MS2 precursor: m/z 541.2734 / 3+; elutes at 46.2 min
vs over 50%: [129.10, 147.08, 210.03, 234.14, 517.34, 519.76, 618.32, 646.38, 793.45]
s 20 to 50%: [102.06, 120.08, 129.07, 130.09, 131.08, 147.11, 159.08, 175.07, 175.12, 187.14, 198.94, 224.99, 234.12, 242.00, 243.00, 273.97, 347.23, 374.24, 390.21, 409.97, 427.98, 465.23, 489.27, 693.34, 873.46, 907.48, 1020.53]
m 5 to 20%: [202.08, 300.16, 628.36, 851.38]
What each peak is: 102.06 is imm(E), 120.08 is imm(F), 129.10 is y1-H2O, 130.09 is y1-NH3, 131.08 is a2, 147.11 is y1, 159.08 is b2, 374.24 is y4, 489.27 is y5, 618.32 is y6, 873.46 is y9, 1020.53 is y10
Match: GTADEKFAALQ[+0.9840]DAGVK 90%
Modifications: deamidation on Q11
Molecular formula: C70H112N18O26
Calculated monoisotopic mass: 1620.7995 Da
Share of listed intensity explained: 27%
Measured neutral mass: 1620.798 Da

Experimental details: The protein sample was treated with trypsin for digestion.